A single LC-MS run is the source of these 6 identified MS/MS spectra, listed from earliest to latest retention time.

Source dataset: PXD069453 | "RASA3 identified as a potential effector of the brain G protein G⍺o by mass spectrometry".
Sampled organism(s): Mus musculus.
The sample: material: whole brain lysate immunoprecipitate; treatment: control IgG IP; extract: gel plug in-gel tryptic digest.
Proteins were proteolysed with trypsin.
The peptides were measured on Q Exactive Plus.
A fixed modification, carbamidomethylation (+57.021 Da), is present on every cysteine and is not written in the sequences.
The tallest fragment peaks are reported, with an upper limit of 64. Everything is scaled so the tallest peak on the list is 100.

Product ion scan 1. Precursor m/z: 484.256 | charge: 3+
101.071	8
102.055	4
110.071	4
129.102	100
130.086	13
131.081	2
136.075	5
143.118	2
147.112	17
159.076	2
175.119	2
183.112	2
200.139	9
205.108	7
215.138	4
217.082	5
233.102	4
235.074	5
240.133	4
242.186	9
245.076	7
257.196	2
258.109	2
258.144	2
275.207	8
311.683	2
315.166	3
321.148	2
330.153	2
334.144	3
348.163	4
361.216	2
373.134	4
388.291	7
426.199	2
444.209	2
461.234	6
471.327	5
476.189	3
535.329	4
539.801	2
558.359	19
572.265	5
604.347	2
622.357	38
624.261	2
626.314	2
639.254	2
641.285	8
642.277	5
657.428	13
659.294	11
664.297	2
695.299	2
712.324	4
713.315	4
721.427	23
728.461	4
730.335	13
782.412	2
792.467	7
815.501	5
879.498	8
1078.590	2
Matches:
1) AKDEQSAVSM(+15.99)LKK (99%)
Fragment assignments: imm(Q) at 101.07, imm(E) at 102.06, y1-H2O at 129.10, y1-NH3 at 130.09, internal SA-CO at 131.08, y1 at 147.11, internal SA at 159.08, b2-NH3 at 183.11, b2 at 200.14, internal DE-CO at 217.08, internal SM(+15.99) at 235.07, internal SAV-H2O at 240.13, internal LK at 242.19, internal DE at 245.08, y2-H2O at 257.20, internal EQ at 258.11, internal SAV at 258.14, y2 at 275.21, y5++ at 311.68, b3 at 315.17, b6-H2O++ at 321.15, b6++ at 330.15, internal VSM(+15.99) at 334.14, y6++ at 361.22, internal DEQ at 373.13, y3 at 388.29, b4-H2O at 426.20, b4 at 444.21, y4-CH4SO at 471.33, y4 at 535.33, y5-CH4SO at 558.36, b5 at 572.27, y5-H2O at 604.35, y5 at 622.36, y11++ at 626.31, b6-H2O at 641.29, b6-NH3 at 642.28, y6-CH4SO at 657.43, b6 at 659.29, b7-H2O at 712.32, b7-NH3 at 713.32, y6 at 721.43, y7-CH4SO at 728.46, b7 at 730.34, y7 at 792.47, y8-CH4SO at 815.50, y8 at 879.50

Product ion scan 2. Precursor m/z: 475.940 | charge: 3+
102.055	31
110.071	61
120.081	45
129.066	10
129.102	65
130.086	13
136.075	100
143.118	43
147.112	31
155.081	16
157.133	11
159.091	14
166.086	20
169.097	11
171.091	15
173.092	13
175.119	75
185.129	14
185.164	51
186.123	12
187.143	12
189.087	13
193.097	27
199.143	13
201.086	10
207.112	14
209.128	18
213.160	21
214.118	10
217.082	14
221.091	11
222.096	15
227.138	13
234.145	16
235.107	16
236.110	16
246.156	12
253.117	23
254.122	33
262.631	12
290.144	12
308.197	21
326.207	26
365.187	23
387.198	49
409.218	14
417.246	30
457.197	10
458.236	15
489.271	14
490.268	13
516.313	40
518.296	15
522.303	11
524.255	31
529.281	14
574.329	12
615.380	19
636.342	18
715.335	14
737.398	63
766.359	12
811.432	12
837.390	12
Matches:
1) GLAKPGASEVVLER (90%)
Fragment assignments: imm(E) at 102.06, a2 at 143.12, y1 at 175.12, y3++ at 209.13, y5++ at 308.20, y3 at 417.25, y4 at 516.31, y5 at 615.38, b9 at 811.43

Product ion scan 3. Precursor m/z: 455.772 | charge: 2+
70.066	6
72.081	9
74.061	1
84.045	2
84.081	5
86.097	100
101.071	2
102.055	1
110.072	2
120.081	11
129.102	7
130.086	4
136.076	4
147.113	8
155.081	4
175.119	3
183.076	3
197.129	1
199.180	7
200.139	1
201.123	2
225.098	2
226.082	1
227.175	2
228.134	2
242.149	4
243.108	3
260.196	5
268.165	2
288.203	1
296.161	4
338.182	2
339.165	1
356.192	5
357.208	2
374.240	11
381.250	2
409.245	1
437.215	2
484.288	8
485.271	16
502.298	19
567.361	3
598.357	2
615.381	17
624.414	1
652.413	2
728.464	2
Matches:
1) (-17.03)-QALLQNLK (99%)
Fragment assignments: a1 at 84.05, imm(K-NH3) at 84.08, imm(L/I) at 86.10, imm(Q) at 101.07, y1-H2O at 129.10, y1-NH3 at 130.09, y1 at 147.11, a2 at 155.08, b2 at 183.08, internal LL-CO at 199.18, internal NL-CO at 200.14, internal LL at 227.18, internal NL at 228.13, internal LQ at 242.15, internal QN at 243.11, y2 at 260.20, a3 at 268.17, b3 at 296.16, internal LQN at 356.19, y3 at 374.24, a4 at 381.25, b4 at 409.25, y4-H2O at 484.29, y4-NH3 at 485.27, y4 at 502.30, y5-NH3 at 598.36, y5 at 615.38, y6 at 728.46

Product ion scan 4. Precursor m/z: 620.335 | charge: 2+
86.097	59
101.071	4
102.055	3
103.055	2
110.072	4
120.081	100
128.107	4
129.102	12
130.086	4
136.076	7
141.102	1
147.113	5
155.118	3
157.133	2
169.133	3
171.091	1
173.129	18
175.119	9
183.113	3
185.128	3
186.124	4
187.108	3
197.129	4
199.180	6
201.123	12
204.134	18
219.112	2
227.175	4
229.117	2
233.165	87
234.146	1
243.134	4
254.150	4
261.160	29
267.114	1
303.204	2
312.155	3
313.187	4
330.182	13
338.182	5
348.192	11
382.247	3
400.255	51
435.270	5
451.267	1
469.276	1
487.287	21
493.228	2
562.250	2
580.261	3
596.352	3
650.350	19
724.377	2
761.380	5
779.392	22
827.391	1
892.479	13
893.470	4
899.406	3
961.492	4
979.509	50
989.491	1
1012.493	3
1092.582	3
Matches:
1) FLSLEYSPVGK (99%)
Fragment assignments: imm(L/I) at 86.10, imm(E) at 102.06, imm(F) at 120.08, y1-H2O at 129.10, y1-NH3 at 130.09, imm(Y) at 136.08, y1 at 147.11, internal PV-CO at 169.13, internal LS-CO at 173.13, internal LS-H2O at 183.11, y2-H2O at 186.12, y2-NH3 at 187.11, internal PV at 197.13, internal LS at 201.12, y2 at 204.13, a2 at 233.17, internal LE at 243.13, internal PVG at 254.15, b2 at 261.16, y3 at 303.20, b3-H2O at 330.18, b3 at 348.19, y4-H2O at 382.25, y4 at 400.26, y5-H2O at 469.28, y5 at 487.29, internal SLEY at 493.23, y6 at 650.35, y7-H2O at 761.38, y7 at 779.39, y8 at 892.48, y9-H2O at 961.49, y9 at 979.51

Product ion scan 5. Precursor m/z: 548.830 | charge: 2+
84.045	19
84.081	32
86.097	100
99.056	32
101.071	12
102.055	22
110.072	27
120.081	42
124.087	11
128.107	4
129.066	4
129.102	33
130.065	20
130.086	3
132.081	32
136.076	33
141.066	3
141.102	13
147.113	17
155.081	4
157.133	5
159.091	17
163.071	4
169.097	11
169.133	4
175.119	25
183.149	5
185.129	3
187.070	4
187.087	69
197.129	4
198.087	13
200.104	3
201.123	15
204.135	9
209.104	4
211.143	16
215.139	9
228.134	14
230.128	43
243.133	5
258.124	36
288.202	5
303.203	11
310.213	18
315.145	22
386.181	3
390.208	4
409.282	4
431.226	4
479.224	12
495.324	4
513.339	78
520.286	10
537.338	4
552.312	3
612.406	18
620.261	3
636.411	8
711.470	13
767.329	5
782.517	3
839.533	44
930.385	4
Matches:
1) AWGAVVPLVGK (99%)
Fragment assignments: imm(K-NH3) at 84.08, imm(L/I) at 86.10, y1-H2O at 129.10, y1-NH3 at 130.09, y1 at 147.11, imm(W) at 159.09, y2 at 204.14, internal GAV at 228.13, a2 at 230.13, b2 at 258.12, y3 at 303.20, internal VPL at 310.21, b3 at 315.15, b4 at 386.18, internal VVPL at 409.28, y5 at 513.34, y6 at 612.41, y7 at 711.47, y8 at 782.52, y9 at 839.53

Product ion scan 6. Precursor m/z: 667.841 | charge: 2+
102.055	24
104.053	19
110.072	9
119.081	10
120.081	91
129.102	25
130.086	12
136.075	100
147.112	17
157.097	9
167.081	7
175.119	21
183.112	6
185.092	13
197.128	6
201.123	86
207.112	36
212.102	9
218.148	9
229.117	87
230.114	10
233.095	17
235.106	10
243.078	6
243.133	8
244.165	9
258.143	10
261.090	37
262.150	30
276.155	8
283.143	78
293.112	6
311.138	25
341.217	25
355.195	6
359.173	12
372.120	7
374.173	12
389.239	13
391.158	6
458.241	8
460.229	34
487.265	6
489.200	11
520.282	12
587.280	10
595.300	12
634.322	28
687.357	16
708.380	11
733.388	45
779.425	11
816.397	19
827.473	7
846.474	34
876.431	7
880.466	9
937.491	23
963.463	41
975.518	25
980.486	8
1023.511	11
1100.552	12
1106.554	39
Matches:
1) VEMEIVNMLEK (99%)
Fragment assignments: imm(E) at 102.06, imm(M) at 104.05, y1-H2O at 129.10, y1-NH3 at 130.09, y1 at 147.11, a2 at 201.12, b2 at 229.12, y2-H2O at 258.14, y2 at 276.16, internal NML at 359.17, internal MEI at 374.17, y3 at 389.24, internal IVNM at 458.24, b4 at 489.20, y4 at 520.28, y5 at 634.32, y6 at 733.39, y7 at 846.47, y8 at 975.52, y9 at 1106.55